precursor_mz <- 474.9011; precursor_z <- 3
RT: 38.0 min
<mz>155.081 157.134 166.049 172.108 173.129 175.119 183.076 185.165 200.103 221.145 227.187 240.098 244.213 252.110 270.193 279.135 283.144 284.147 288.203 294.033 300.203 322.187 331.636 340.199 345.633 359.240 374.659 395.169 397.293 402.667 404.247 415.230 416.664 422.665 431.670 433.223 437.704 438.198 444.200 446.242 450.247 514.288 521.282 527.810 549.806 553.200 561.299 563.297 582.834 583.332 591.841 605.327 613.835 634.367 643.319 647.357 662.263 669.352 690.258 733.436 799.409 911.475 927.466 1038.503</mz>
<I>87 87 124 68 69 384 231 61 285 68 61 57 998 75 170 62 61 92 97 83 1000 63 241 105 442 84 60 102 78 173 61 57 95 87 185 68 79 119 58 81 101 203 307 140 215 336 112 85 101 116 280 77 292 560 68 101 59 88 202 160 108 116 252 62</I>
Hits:
- HNEGDHVLAFQR (prob. 0.99)
Formula: C61H91N21O19
Theoretical neutral mass: 1421.6800 Da
Error: +1.0 ppm
Bond coverage: 8 of 11
Precursor neutral mass: 1421.681 Da
Marked peaks:
mz,ion
175.119,y1
252.110,b2
345.633,b6++
395.169,b7++
433.223,y3-NH3
450.247,y3
521.282,y4
553.200,b5
634.367,y5
643.319,y11++
662.263,a6
690.258,b6
733.436,y6

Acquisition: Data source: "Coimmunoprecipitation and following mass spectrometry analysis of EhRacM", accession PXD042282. The sample was sourced from Entamoeba histolytica HM-1:IMSS. Conditions of this sample: strain: HM-1:IMSS; material: trophozoites; genotype: empty vector (pEhEx-HA mock); treatment: DSP crosslinking; medium: BIS medium; extract: anti-HA co-immunoprecipitation eluate. The digesting enzyme was trypsin. The data come from Orbitrap Fusion Lumos.